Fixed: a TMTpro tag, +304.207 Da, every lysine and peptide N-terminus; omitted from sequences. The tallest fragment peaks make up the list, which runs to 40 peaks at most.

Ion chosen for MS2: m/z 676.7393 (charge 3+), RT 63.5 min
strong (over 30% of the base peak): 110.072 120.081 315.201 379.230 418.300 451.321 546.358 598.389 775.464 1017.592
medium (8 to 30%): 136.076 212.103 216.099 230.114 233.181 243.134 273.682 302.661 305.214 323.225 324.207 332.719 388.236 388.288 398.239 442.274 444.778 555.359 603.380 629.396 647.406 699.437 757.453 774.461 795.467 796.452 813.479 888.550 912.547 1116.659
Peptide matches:
* IQTQIEVVNTFK	0.99
Modifications: only the fixed ones
Chemical formula: C80[13C]14H156N18[15N]4O26
Monoisotopic mass: 2027.1912 Da
Error: +2.4 ppm
Source protein: Calcium-transporting ATPase (Atp2b2, S4R1C4)
Species: Mus musculus
Measured neutral mass: 2027.196 Da
Ions assigned: 775.46 (b4) | 451.32 (y1) | 546.36 (b2) | 1017.59 (b6) | 598.39 (y2) | 120.08 (immonium F) | 418.30 (b1) | 647.41 (b3) | 813.48 (y4) | 699.44 (y3) | 888.55 (b5) | 243.13 (internal IE) | 305.21 (tag ion) | 230.11 (internal QT) | 212.10 (internal QT-H2O) | 796.45 (y4-NH3) | 757.45 (b4-H2O) | 795.47 (y4-H2O) | 1116.66 (b7) | 629.40 (b3-H2O) | 398.24 (y4-H2O(2+)) | 912.55 (y5) | 216.10 (internal NT)

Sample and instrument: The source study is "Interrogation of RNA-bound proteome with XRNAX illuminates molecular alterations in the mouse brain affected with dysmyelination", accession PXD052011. This one is from Mus musculus. Sample details: material: whole brain. Cleavage enzyme: trypsin. MS/MS on Q Exactive HF-X, fragmentation by HCD.